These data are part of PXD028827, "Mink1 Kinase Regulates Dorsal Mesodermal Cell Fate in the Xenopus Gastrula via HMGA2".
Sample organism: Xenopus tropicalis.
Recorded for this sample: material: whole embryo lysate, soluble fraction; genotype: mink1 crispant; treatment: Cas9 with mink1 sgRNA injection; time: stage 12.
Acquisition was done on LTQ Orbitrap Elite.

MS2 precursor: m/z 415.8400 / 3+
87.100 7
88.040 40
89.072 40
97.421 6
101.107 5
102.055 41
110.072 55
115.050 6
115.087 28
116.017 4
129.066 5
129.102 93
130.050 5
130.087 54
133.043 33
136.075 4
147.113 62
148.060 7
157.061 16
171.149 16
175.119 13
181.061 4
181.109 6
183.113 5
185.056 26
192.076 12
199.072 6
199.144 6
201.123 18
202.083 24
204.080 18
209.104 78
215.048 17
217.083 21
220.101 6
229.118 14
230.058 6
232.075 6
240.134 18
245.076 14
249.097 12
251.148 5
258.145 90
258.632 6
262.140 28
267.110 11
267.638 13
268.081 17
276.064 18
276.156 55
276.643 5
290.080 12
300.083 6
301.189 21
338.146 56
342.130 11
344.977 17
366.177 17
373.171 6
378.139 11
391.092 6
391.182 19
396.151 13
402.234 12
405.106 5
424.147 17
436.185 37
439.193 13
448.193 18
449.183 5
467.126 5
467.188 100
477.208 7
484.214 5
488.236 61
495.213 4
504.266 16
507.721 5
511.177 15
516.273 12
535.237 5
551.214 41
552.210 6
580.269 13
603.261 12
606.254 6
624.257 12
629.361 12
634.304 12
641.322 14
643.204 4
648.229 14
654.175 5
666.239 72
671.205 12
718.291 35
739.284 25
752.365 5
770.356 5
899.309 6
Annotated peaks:
- 467.188: b4
- 129.102: y1-H2O
- 258.145: y2-H2O
- 209.104: b2
- 666.239: y5
- 147.113: y1
- 338.146: b3
- 276.156: y2
- 110.072: imm(H)
- 130.087: y1-NH3
- 551.214: y4
- 102.055: imm(E)
- 88.040: imm(D)
- 436.185: y3
- 133.043: imm(C(cam))
- 648.229: y5-H2O
- 396.151: internal HEE
- 580.269: b5
- 439.193: a4
- 378.139: internal HEE-H2O
- 391.092: internal DDC[Carbamidomethyl]
- 552.210: y4 iso1
- 181.109: a2
- 405.106: internal DC[Carbamidomethyl]E
- 449.183: b4-H2O
- 101.107: imm(K)
Putative peptide: AHEEIDDC[Carbamidomethyl]EK
How sure: 99%
Other contenders: none found
PTMs: carbamidomethylation on C8
Formula: C49H76N14O22S
Precursor mass error: +0.2 ppm
Source protein: ERO1-like protein alpha (ero1a, B1H1F9)
Residues: 131-140
Neutral mass: 1244.498 Da
Order not fixed by the main ion series: A1-H2